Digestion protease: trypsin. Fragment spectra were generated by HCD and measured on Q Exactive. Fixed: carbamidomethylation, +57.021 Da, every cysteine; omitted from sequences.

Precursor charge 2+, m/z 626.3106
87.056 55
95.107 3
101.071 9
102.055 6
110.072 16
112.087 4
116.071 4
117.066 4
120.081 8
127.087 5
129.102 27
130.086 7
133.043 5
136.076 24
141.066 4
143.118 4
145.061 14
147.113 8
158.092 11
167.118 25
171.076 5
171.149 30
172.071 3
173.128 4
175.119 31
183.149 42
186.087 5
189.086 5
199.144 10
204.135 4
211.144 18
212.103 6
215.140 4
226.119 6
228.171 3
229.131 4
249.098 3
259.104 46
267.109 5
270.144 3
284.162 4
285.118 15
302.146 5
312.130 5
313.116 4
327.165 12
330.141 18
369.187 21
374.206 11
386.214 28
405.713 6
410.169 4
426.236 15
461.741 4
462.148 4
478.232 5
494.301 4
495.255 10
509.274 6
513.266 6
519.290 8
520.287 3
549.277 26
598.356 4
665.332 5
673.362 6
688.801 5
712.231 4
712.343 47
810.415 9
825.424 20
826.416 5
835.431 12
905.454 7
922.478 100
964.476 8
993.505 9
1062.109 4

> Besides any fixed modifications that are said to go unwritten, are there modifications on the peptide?
None.

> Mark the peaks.
immonium N = 87.056, immonium R-NH3 = 112.087, a2+ = 117.066, immonium Y = 136.076, b2+ = 145.061, y1-NH3+ = 158.092, int. GN = 172.071, y1+ = 175.119, int. PI-CO = 183.149, int. NA = 186.087, int. PI = 211.144, int. PN = 212.103, b3+ = 259.104, a4+ = 302.146, b4-H2O+ = 312.130, b4-NH3+ = 313.116, b4+ = 330.141, y3-NH3+ = 369.187, int. PIY = 374.206, y3+ = 386.214, b5-NH3+ = 410.169, y7++ = 461.741, y4+ = 549.277, y5+ = 712.343, y6+ = 825.424, y7-NH3+ = 905.454, y7+ = 922.478, y8+ = 993.505

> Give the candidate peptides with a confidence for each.
* SGNAPIYYPNR, very high, 99%

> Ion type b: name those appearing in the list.
b2, b3 and b4.

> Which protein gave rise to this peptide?
Hyperosmolality-gated Ca2+ permeable channel 3.1 (OSCA3.1, Q9C8G5), residues 31 to 41.

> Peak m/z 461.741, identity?
m/z 461.741: y7++, the last 7 residues (PIYYPNR), charge 2+.

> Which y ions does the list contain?
y1, y3, y4, y5, y6, y7 and y8.